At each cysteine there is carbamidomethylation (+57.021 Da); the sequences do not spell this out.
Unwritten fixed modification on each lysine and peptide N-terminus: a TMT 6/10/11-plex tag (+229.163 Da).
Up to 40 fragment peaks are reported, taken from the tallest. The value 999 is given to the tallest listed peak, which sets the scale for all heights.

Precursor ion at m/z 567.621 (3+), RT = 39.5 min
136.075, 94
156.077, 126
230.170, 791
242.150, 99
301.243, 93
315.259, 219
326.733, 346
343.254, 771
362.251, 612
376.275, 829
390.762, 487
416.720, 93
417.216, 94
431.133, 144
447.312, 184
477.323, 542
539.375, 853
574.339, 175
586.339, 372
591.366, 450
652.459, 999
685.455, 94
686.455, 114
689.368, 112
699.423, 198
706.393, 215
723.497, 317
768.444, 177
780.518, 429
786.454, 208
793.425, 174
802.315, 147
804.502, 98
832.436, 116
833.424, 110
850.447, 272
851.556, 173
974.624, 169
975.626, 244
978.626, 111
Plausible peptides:
1. LAGDLSLGSNICDH: 0.99
Modified residues: only the fixed ones
Cleavages seen: 7 of 13
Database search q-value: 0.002
Protein's organism: Oceanidesulfovibrio marinus
Peptide ends: one end was not made by the enzyme
Stretches of unproven order: A2-D4, G8-I11, C12-D13
Interpreted peaks:
230.17: tag ion
343.25: b1
586.34: b4
315.26: a1
786.45: b6
699.42: b5
768.44: b6-H2O
802.32: y7
431.13: y3
156.08: y1

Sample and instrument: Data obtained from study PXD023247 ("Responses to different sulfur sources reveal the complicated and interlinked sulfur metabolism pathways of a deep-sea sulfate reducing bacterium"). The specimen is from Oceanidesulfovibrio marinus. Sample details: run type: fraction series; strain: CS1; material: cells. Proteolytic enzyme: trypsin. Fragmentation by HCD; spectra measured on Q Exactive Plus.